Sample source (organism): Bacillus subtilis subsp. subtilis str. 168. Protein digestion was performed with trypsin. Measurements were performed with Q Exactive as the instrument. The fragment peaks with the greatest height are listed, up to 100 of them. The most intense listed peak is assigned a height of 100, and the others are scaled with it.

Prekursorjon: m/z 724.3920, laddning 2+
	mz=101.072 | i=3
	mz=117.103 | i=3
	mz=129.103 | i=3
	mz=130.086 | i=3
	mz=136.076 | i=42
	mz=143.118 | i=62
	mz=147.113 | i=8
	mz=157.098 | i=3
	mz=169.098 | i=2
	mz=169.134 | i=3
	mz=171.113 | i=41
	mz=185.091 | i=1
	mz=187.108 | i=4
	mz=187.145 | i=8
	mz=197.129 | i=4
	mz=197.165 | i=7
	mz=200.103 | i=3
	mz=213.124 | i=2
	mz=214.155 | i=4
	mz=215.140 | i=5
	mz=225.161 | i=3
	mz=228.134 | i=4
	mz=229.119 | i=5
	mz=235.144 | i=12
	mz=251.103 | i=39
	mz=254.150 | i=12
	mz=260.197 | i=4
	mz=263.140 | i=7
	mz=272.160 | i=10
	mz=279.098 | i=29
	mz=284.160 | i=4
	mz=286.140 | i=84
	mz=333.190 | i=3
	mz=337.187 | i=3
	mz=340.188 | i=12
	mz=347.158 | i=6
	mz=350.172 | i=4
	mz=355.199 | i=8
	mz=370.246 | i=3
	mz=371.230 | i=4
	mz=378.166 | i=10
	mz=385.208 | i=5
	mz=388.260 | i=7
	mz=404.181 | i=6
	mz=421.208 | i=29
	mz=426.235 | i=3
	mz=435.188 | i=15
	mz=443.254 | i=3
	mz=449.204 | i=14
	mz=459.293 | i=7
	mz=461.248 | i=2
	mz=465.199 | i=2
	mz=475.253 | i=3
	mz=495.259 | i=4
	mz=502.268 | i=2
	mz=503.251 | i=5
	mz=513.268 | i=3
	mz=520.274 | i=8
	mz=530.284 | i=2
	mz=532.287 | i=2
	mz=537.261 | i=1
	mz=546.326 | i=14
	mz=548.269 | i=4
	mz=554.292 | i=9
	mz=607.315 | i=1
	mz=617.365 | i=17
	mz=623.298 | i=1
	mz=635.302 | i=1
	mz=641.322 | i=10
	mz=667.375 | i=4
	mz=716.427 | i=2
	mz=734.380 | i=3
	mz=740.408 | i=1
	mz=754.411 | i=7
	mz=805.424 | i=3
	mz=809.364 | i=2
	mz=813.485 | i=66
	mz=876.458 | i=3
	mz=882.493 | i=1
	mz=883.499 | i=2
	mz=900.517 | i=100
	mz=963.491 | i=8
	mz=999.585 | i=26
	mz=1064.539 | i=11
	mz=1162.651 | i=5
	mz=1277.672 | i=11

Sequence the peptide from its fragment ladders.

The precursor sits at m/z 724.3920 with charge 2+, so the neutral mass is 1446.769 Da.

y ladder as read from the C-terminus, with water plus a proton (19.018) as the base:
y1 147.113: +128.095 = K
y2 260.197: +113.084 = L/I
y3 388.260: +128.063 = Q
y4 459.293: +71.033 = A
y5 546.326: +87.033 = S
y6 617.365: +71.039 = A
y7 716.427: +99.062 = V
y8 813.485: +97.058 = P
y9 900.517: +87.032 = S
y10 999.585: +99.068 = V
y11 1162.651: +163.066 = Y
y12 1277.672: +115.021 = D
MH+ exceeds the last y ion by 170.10, corresponding to a gap, perhaps A + V, or G + L/I

b ladder from the N-terminus, baseline proton = 1.007:
b2 171.113: +170.106 = a gap, perhaps A + V, or G + L/I
b3 286.140: +115.027 = D
b4 449.204: +163.064 = Y
b5 548.269: +99.065 = V
b6 635.302: +87.033 = S

Reading, N- to C-terminus: {170.106}DYVSPVASAQLK (unresolved stretches are given as masses). L stands for leucine or isoleucine, which have the same mass.

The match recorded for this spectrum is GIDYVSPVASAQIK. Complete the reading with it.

170.106 = GI (calculated 170.106)
Its calculated mass is 1446.772 Da, and the precursor gives 1446.769.

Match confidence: secure, 99%
What each peak is: 147.113 = y1, 260.197 = y2, 388.260 = y3, 459.293 = y4, 546.326 = y5, 617.365 = y6, 716.427 = y7, 813.485 = y8, 900.517 = y9, 999.585 = y10, 1162.651 = y11, 1277.672 = y12, 171.113 = b2, 286.140 = b3, 449.204 = b4, 548.269 = b5, 635.302 = b6, 129.103 = y1-H2O, 130.086 = y1-NH3, 370.246 = y3-H2O, 371.230 = y3-NH3, 883.499 = y9-NH3, 143.118 = a2, 421.208 = a4, 520.274 = a5, 157.098 = int. SP-CO, 169.098 = int. VS-H2O, 169.134 = int. PV-CO, 185.091 = int. SP, 187.108 = int. VS, 197.129 = int. PV, 200.103 = int. AQ, 229.119 = int. ID, 235.144 = int. YV-CO, 251.103 = int. DY-CO, 263.140 = int. YV, 279.098 = int. DY, 284.160 = int. VSP, 350.172 = int. YVS, 355.199 = int. SPVA, 378.166 = int. DYV, 426.235 = int. PVASA, 465.199 = int. DYVS, 554.292 = int. PVASAQ, 101.072 = imm(Q), 136.076 = imm(Y)